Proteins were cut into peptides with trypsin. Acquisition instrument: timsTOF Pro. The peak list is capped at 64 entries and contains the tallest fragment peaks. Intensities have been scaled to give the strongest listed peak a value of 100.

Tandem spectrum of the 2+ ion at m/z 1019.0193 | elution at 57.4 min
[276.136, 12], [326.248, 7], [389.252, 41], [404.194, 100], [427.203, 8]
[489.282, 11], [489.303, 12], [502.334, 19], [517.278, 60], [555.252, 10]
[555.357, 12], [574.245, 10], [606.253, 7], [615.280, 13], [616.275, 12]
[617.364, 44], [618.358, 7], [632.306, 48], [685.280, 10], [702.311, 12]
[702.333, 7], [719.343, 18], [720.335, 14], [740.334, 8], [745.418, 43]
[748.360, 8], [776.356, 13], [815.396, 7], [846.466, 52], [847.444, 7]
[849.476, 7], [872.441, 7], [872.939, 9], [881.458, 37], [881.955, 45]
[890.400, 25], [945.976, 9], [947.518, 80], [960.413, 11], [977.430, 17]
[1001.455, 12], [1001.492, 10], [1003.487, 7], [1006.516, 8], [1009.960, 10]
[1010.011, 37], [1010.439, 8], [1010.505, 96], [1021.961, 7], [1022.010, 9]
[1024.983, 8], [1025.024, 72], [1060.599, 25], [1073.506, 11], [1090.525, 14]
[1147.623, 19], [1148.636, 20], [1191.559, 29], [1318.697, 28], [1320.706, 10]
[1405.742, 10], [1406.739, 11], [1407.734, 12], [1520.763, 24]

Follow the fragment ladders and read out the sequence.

A precursor at m/z 1019.0193 with charge 2+ means a neutral mass of 2036.024 Da.

y ions: C-terminus first, starting mass water plus a proton (19.018):
y? 389.252: +370.234 = a gap, not read here
y? 502.334: +113.082 = L/I
y? 617.364: +115.030 = D
y? 745.418: +128.054 = Q
y? 846.466: +101.048 = T
y? 947.518: +101.052 = T
y? 1060.599: +113.081 = L/I
y? 1147.623: +87.024 = S
y? 1318.697: +171.074 = perhaps G + N (order unknown)
y? 1405.742: +87.045 = S
y? 1520.763: +115.021 = D
From the final y ion to the whole peptide (MH+): 516.27 = a gap, not read here

In the b series, reading runs from the N-terminus and begins at a proton (1.007):
b2 276.136: +275.129 = perhaps F + Q, or K + M(+15.99) (order unknown)
b3 404.194: +128.058 = Q
b4 517.278: +113.084 = L/I
b5 632.306: +115.028 = D
b6 719.343: +87.037 = S
b7 776.356: +57.013 = G
b8 890.400: +114.044 = N
b9 977.430: +87.030 = S
b10 1090.525: +113.095 = L/I
b11 1191.559: +101.034 = T

Partial sequence: {275.129}QLDSGNSLTTQDL{370.234}. L = Leu or Ile.

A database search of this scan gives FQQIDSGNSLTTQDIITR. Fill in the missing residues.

The gap of 275.129 is FQ, calculated 275.127.
The gap of 370.234 is ITR, calculated 370.233.
Whole peptide: calculated 2036.017 Da, measured 2036.024.

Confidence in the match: 99%
Assigned peaks: 389.252 (y3), 502.334 (y4), 617.364 (y5), 745.418 (y6), 846.466 (y7), 947.518 (y8), 1060.599 (y9), 1147.623 (y10), 1318.697 (y12), 1405.742 (y13), 1520.763 (y14), 881.458 (y16²⁺), 276.136 (b2), 404.194 (b3), 517.278 (b4), 632.306 (b5), 719.343 (b6), 776.356 (b7), 890.400 (b8), 977.430 (b9), 1090.525 (b10), 1191.559 (b11), 872.441 (y16-H2O²⁺), 872.939 (y16-NH3²⁺), 615.280 (b5-NH3), 702.311 (b6-NH3), 960.413 (b9-NH3), 1073.506 (b10-NH3), 489.282 (a4), 748.360 (a7), 1010.011 (p-H2O²⁺), 1010.505 (p-NH3²⁺), 881.955 (y16²⁺ iso1), 1148.636 (y10 iso1), 1406.739 (y13 iso1), 1407.734 (y13 iso2)